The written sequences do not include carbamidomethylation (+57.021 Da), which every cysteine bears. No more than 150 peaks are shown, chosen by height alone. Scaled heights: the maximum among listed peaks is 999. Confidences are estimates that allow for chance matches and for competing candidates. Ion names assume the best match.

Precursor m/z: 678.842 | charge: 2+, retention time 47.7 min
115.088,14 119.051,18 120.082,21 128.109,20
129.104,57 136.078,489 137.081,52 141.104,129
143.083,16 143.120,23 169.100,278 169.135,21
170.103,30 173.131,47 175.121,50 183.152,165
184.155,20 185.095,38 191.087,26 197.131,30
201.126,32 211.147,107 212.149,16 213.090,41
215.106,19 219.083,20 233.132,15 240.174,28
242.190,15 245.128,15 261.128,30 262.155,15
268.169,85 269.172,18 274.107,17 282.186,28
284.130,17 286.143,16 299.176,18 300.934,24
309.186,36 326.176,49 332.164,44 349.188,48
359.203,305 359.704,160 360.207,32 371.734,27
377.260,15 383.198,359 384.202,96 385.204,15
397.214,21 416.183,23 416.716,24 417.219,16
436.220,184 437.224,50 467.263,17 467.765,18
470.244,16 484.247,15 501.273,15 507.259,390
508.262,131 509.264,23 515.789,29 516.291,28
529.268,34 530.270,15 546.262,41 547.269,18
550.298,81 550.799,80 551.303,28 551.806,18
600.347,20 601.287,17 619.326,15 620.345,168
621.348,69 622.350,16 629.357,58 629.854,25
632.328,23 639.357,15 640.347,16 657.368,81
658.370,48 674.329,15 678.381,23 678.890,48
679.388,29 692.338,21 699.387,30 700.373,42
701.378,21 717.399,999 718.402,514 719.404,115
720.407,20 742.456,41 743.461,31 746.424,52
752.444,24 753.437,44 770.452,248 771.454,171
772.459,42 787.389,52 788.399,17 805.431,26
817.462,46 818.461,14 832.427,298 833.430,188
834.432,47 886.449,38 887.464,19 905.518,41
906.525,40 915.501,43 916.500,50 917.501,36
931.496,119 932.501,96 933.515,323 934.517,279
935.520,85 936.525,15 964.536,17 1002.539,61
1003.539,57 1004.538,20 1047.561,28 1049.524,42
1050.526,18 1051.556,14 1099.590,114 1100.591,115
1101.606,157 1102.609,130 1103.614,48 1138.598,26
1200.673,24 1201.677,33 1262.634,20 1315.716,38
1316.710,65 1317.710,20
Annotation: y(1) +R (175.121), y(7) (746.424), y(8) +A (817.462), y(9) +F (964.536), y(11) +SS (1138.598), b(2) +SM (219.083), a(2) (191.087), immonium F (120.082), y(8) 13C (818.461)
Peptide matches:
  SMSSFAGSLTNVR | strong, 90%
PTMs: none
Elemental formula: C56H93N17O20S
Calculated monoisotopic mass: 1355.6503 Da
Explained intensity: 3%
Backbone bonds with an ion: 5 of 12
Protein: histidine kinase (walK, A0A1D2K437)
Species: Brochothrix thermosphacta
Apparently also in the isolation window: KLTEQGIYPAVDPLASSSR (3+), giving b(2) (242.190), y(2) (262.155), y(3) (349.188), y(4) (436.220), y(5) (507.259), y(6) (620.345), b(6) (657.368), y(7) (717.399), b(7) (770.452), y(8) (832.427), y(9) (931.496), b(8) (933.515), y(10) (1002.539), y(11) (1099.590), b(10) (1101.606), b(11) (1200.673)

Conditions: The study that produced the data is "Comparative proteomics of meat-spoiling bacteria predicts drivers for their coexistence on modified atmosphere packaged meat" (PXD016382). The sample: material: bacterial cells; medium: meat simulation medium; time: exponential growth phase. enzyme=trypsin. Mass spectrometer Q Exactive HF-X, fragmentation HCD.